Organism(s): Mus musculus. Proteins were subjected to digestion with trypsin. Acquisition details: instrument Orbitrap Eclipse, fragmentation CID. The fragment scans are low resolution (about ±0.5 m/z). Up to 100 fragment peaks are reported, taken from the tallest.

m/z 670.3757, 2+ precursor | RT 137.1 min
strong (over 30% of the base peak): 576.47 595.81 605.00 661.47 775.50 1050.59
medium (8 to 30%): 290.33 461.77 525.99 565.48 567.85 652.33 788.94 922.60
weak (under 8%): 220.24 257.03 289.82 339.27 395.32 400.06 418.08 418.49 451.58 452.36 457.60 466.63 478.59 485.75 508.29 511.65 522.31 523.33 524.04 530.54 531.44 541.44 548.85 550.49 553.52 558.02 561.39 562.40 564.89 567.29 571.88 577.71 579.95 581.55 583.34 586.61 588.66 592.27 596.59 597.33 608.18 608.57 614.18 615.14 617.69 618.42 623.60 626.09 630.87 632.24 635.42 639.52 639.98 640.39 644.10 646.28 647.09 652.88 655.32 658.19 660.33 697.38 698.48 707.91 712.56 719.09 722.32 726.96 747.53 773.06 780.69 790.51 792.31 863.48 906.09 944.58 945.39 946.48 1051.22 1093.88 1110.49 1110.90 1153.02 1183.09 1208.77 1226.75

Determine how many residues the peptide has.
Length: 9 residues.

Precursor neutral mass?
The value is 1338.737 Da, the product of (m/z − 1.00728) and 2.

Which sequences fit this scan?
(tmtpro)-LDEIFQTGL
Probability correct: 95%

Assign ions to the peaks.
- p-H2O++, 661.47
- b4, 775.50
- b6, 1050.59
- y8 or b5, 922.60
- y5, 565.48
- y3, 290.33
- y7-NH3, 790.51
- b8, 1208.77

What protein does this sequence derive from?
Heterogeneous nuclear ribonucleoprotein Q (Hnrnpr, Q8VHM5), residues 46 to 54.

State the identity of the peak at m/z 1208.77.
m/z 1208.77 is assigned as b8, that is, the first 8 residues (LDEIFQTG), charge 1+.